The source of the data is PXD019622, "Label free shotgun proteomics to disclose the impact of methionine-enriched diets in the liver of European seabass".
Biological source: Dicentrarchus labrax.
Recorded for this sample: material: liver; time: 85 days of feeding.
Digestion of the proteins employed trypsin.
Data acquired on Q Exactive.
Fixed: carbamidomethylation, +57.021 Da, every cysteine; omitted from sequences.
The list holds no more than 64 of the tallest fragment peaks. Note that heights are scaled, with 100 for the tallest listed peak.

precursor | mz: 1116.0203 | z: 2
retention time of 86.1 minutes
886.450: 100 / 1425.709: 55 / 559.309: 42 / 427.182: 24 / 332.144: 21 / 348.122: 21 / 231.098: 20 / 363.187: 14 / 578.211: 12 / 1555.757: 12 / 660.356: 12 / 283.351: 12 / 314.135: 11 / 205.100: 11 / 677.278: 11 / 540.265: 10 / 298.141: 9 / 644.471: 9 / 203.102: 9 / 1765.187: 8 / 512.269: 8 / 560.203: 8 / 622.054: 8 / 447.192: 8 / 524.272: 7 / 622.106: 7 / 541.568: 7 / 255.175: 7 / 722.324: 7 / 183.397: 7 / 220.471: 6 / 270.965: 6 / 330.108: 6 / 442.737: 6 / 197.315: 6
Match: TETMDVEPAEEIPETPVSEK (confidence 90%)
PTMs: none
Theoretical neutral mass: 2230.0199 Da
Precursor error: +2.8 ppm
Intensity explained: 75%
Bonds covered: 9 of 19
Precursor neutral mass: 2230.026 Da
Stretches of unproven order: T1-E2, M4-D5, P8-I12, P13-E14, P16-V17, S18-K20
Interpreted peaks:
203.102 a2
231.098 b2
298.141 internal-EPA
314.135 b3-H2O
332.144 b3
348.122 internal-TMD
363.187 y3
427.182 internal-EPAE
447.192 internal-TMDV
524.272 internal-PETPV
540.265 internal-PAEEI
559.309 y5
560.203 b5-H2O
578.211 b5
660.356 y6
677.278 b6
886.450 y8
1425.709 y13